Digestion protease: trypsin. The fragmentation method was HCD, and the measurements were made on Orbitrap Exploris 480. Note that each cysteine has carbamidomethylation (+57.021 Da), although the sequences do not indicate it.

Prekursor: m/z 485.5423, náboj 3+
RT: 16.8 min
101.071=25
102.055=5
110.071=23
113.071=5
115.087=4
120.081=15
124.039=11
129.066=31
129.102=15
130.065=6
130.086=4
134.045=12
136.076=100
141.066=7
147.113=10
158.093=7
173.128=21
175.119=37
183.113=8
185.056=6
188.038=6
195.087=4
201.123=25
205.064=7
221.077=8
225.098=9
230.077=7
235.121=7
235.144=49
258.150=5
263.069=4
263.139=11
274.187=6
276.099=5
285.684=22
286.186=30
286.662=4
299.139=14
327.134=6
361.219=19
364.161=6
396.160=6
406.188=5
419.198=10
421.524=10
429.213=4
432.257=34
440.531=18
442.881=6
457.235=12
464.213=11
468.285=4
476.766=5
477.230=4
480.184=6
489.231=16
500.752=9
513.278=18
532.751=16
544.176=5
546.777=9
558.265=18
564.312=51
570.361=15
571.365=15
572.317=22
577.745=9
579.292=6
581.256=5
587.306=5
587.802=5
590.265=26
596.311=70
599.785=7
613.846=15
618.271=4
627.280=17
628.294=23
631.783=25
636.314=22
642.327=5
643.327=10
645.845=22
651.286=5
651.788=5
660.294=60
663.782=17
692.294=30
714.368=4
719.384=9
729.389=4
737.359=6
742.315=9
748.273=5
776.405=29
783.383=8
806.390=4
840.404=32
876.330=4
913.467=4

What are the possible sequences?
AGM[Oxidation]DSHGFGM[Oxidation]ASVR (0.99)

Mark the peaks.
175.119,y1+
274.187,y2+
361.219,y3+
432.257,y4+
579.292,y5+
636.314,y6+
783.383,y7+
840.404,y8+
489.231,y9++
532.751,y10++
590.265,y11++
663.782,y12++
692.294,y13++
129.066,b2+
276.099,b3+
876.330,b9+
158.093,y1-NH3+
572.317,y6-CH4SO+
719.384,y7-CH4SO+
776.405,y8-CH4SO+
913.467,y9-CH4SO+
457.235,y9-CH4SO++
500.752,y10-CH4SO++
558.265,y11-CH4SO++
581.256,y11-H2O++
631.783,y12-CH4SO++
660.294,y13-CH4SO++
101.071,a2+
464.213,precursor-CH4SO+++
110.071,imm(H)
120.081,imm(F)

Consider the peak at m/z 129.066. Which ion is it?
The signal at m/z 129.066 corresponds to b2+, namely the first 2 residues (AG), charge 1+.

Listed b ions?
b2, b3 and b9.

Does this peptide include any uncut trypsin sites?
None present.

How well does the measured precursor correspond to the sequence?
The theoretical value, m/z 485.5432, yields a relative error of -1.9 ppm.